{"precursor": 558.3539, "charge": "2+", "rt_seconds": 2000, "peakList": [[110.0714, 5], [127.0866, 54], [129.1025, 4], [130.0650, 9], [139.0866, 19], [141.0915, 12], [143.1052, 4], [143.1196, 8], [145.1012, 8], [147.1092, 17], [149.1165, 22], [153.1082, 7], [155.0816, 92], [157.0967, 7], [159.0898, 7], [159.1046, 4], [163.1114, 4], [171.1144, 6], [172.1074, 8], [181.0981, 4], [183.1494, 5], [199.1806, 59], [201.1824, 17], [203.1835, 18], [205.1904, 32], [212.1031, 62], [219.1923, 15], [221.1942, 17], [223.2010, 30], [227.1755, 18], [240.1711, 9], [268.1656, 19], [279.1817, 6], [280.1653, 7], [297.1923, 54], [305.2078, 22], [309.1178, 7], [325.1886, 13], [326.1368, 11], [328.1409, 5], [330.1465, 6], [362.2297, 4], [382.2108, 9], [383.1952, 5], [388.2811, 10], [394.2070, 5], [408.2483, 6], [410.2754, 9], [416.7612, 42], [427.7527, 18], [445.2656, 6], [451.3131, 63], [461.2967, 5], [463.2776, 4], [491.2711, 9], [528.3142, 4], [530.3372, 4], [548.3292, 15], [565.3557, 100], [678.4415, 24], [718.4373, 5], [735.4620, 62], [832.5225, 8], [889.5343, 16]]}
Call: ILGPGLNK[iTRAQ8plex]
P(correct): 0.99
Formula: C44[13C]7H90N13[15N]O13
Matched intensity: 43%
Bond coverage: 6 of 7
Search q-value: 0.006
Observed mass: 1114.693 Da
Identified fragments:
y2 565.3557
y1 451.3131
y4 735.4620
GPG internal 212.1031
a2 199.1806
y5++ 416.7612
y3 678.4415
LGP internal 268.1656
b2 227.1755
y6 889.5343
y2-NH3 548.3292
y5 832.5225
y6++ 445.2656
y5-NH3++ 408.2483
y4-NH3 718.4373

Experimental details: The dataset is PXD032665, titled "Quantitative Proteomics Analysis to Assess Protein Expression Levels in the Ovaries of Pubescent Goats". In terms of species, the sample is from Capra hircus. Cleaved with trypsin. The peptides were measured on Q Exactive HF.